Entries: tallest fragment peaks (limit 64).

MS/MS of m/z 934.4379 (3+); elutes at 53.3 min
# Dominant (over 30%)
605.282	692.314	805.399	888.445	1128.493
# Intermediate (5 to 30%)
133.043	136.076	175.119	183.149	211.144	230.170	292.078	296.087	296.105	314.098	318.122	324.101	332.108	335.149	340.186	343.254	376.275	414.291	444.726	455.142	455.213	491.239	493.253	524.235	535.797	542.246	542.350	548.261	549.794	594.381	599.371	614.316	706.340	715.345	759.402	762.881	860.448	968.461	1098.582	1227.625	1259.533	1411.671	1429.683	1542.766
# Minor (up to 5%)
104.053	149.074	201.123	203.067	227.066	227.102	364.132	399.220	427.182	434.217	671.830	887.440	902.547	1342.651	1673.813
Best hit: [TMT6plex]-IAQGC[Carbamidomethyl]EPIEDSLMC[Carbamidomethyl]YISGGGVC[Carbamidomethyl]R
Conf.: 0.99
Other possibilities: -
Modifications: a TMT 6/10/11-plex tag on the N-terminus, carbamidomethylation on C5, carbamidomethylation on C14 and carbamidomethylation on C22; Calculated mass: 2800.2855 Da; Precursor error: +2.3 ppm; Intensity explained: 82%; Cleavages seen: 21 of 22; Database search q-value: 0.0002; Protein: DUF47 family protein (DQK91_16095, A0A6P1ZH52); Residues: 27-49; Observed mass: 2800.292 Da
Ion assignments:
mz,ion
175.119,y1
335.149,y2
434.217,y3
491.239,y4
548.261,y5
605.282,y6
692.314,y7
805.399,y8
968.461,y9
1128.493,y10
1259.533,y11
343.254,b1
414.291,b2
542.350,b3
599.371,b4
759.402,b5
888.445,b6
1098.582,b8
1227.625,b9
1342.651,b10
1429.683,b11
1542.766,b12
1673.813,b13
318.122,y2-NH3
1411.671,b11-H2O
860.448,a6
183.149,internal PI-CO
201.123,internal SL
203.067,internal DS
211.144,internal PI
227.102,internal EP
292.078,internal MC[Carbamidomethyl]
296.105,internal C[Carbamidomethyl]Y-CO
314.098,internal EDS-H2O
324.101,internal C[Carbamidomethyl]Y
332.108,internal EDS
340.186,internal EPI
455.142,internal MC[Carbamidomethyl]Y
455.213,internal PIED
542.246,internal PIEDS
104.053,imm. M
133.043,imm. C(cam)
136.076,imm. Y
230.170,intact tag

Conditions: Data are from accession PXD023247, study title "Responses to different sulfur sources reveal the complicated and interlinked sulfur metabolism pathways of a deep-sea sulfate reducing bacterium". Sample: Oceanidesulfovibrio marinus. Sample conditions: run type: fraction series; strain: CS1; material: cells. Protein digestion was performed with trypsin. Note that the data were acquired on Q Exactive Plus with HCD fragmentation.